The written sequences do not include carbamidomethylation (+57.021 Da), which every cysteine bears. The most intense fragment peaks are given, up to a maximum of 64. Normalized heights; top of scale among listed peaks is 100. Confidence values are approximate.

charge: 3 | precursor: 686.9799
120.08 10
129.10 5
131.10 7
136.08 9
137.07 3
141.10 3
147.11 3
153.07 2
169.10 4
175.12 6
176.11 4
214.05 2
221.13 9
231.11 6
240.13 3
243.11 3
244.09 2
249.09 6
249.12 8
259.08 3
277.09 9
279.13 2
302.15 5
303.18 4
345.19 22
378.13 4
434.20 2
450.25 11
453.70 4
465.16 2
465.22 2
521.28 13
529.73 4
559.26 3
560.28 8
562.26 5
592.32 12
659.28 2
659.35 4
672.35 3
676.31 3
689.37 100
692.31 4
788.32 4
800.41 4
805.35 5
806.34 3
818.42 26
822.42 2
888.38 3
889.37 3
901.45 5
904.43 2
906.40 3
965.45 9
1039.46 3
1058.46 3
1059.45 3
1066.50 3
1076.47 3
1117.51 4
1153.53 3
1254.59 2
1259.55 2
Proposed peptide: FTANQNETSTM[Oxidation]EPAAFQR, probability 0.99
Modified residues: oxidation on M11 | Elemental formula: C86H131N25O32S | Monoisotopic mass: 2057.9113 Da | Error: +3.2 ppm | Intensity explained: 81% | Backbone bonds with an ion: 15 of 17 | Protein: Peroxisomal membrane protein PEX14 (PEX14, Q9FXT6) | Position in protein: 407-424 | Species: Arabidopsis thaliana | Observed mass: 2057.918 Da | Residues the ladder does not order: F1-T2, A3-N4
Annotated peaks:
| m/z | ion |
|---|---|
| 175.12 | y1 |
| 303.18 | y2 |
| 450.25 | y3 |
| 521.28 | y4 |
| 592.32 | y5 |
| 689.37 | y6 |
| 345.19 | y6 2+ |
| 818.42 | y7 |
| 965.45 | y8 |
| 1066.50 | y9 |
| 1153.53 | y10 |
| 1254.59 | y11 |
| 692.31 | y12 2+ |
| 249.12 | b2 |
| 434.20 | b4 |
| 562.26 | b5 |
| 676.31 | b6 |
| 805.35 | b7 |
| 906.40 | b8 |
| 672.35 | y6-NH3 |
| 800.41 | y7-H2O |
| 901.45 | y8-CH4SO |
| 231.11 | b2-H2O |
| 302.15 | b3-H2O |
| 659.28 | b6-NH3 |
| 788.32 | b7-NH3 |
| 888.38 | b8-H2O |
| 889.37 | b8-NH3 |
| 1076.47 | b10-H2O |
| 221.13 | a2 |
| 141.10 | internal PA-CO |
| 169.10 | internal PA |
| 240.13 | internal PAA |
| 243.11 | internal NQ |
| 244.09 | internal NE |
| 249.09 | internal TM[Oxidation] |
| 259.08 | internal M[Oxidation]E-H2O |
| 277.09 | internal M[Oxidation]E |
| 378.13 | internal TM[Oxidation]E |
| 465.16 | internal STM[Oxidation]E |
| 120.08 | imm F |
| 806.34 | b7 M+1 |

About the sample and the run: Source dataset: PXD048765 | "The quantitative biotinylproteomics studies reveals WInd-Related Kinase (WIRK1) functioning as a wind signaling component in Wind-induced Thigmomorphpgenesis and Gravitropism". Organism of origin: Arabidopsis thaliana. Experimental condition: material: aerial parts; treatment: wind 4 m/s for 5 min; genotype: MKK1-TurboID transgenic. Instrument: Orbitrap Fusion Lumos.